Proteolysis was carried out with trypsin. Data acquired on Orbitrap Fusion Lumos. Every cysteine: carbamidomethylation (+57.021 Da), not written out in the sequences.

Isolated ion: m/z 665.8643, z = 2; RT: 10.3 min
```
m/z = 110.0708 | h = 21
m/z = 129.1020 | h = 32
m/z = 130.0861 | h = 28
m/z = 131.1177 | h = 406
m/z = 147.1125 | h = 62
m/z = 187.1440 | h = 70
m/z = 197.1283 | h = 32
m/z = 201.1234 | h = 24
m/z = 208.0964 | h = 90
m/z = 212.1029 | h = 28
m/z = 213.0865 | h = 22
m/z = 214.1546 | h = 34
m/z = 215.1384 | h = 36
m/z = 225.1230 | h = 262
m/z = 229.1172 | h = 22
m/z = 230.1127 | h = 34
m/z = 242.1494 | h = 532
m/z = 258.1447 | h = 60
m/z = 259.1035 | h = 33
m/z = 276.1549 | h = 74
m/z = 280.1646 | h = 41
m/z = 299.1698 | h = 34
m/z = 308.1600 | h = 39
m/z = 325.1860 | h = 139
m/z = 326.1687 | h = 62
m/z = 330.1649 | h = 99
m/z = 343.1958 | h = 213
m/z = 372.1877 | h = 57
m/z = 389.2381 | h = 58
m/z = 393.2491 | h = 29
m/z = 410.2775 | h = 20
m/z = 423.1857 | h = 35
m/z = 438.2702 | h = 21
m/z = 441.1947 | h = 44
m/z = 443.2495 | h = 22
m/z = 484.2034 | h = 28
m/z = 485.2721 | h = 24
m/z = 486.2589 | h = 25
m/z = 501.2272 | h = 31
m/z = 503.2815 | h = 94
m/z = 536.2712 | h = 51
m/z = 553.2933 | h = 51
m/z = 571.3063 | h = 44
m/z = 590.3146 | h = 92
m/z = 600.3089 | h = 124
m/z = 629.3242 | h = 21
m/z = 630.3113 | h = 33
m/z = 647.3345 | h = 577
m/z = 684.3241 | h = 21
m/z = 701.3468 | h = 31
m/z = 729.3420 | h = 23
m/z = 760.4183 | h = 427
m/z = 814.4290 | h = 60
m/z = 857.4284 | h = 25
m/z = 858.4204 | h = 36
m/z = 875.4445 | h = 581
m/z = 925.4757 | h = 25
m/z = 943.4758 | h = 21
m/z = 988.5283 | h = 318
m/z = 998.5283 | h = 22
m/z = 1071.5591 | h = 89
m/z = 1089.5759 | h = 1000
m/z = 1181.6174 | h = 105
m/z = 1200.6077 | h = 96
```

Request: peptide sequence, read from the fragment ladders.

The precursor sits at m/z 665.8643 with charge 2+, so the neutral mass is 1329.714 Da.

y fragments, read from the C-terminus, starting with one water and one proton (19.018):
y1 147.1125: +128.0947 = K
y2 276.1549: +129.0424 = E
y3 389.2381: +113.0832 = L/I
y4 503.2815: +114.0434 = N
y5 590.3146: +87.0331 = S
y6 647.3345: +57.0199 = G
y7 760.4183: +113.0838 = L/I
y8 875.4445: +115.0262 = D
y9 988.5283: +113.0838 = L/I
y10 1089.5759: +101.0476 = T
MH+ exceeds the last y ion by 241.15, corresponding to tentatively L/I + Q, order unknown

Beginning at a proton (1.007), read the b ions from the N-terminus:
b2 242.1494: +241.1421 = tentatively L/I + Q, order unknown
b3 343.1958: +101.0464 = T
b5 571.3063: +228.1105 = tentatively D + L/I, or E + V, or M + P, order unknown

These singly charged ions give only part of the sequence: <241.1421>TLDLGSNLEK. Read L as L or I.

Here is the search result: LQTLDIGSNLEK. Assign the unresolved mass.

Gap 241.1421 -> LQ (241.143)
Total: 1329.714 Da calculated, 1329.714 Da from the precursor.

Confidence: secure
Annotation:
1089.5759  y10+
875.4445  y8+
647.3345  y6+
242.1494  b2+
760.4183  y7+
988.5283  y9+
225.1230  b2-NH3+
343.1958  b3+
325.1860  b3-H2O+
330.1649  int TLD
1200.6077  y11-NH3+
503.2815  y4+
590.3146  y5+
1071.5591  y10-H2O+
276.1549  y2+
187.1440  int TL-CO
326.1687  b3-NH3+
147.1125  y1+
258.1447  y2-H2O+
389.2381  y3+
372.1877  int IGSN
553.2933  b5-H2O+
571.3063  b5+
858.4204  y8-NH3+
215.1384  int TL
214.1546  a2+
230.1127  int QT
630.3113  y6-NH3+
259.1035  int GSN
129.1020  y1-H2O+
197.1283  int TL-H2O
212.1029  int QT-H2O
130.0861  y1-NH3+
486.2589  y4-NH3+
857.4284  y8-H2O+
485.2721  y4-H2O+
201.1234  int LD-CO
443.2495  int TLDI
229.1172  int LD
438.2702  b4-H2O+
629.3242  y6-H2O+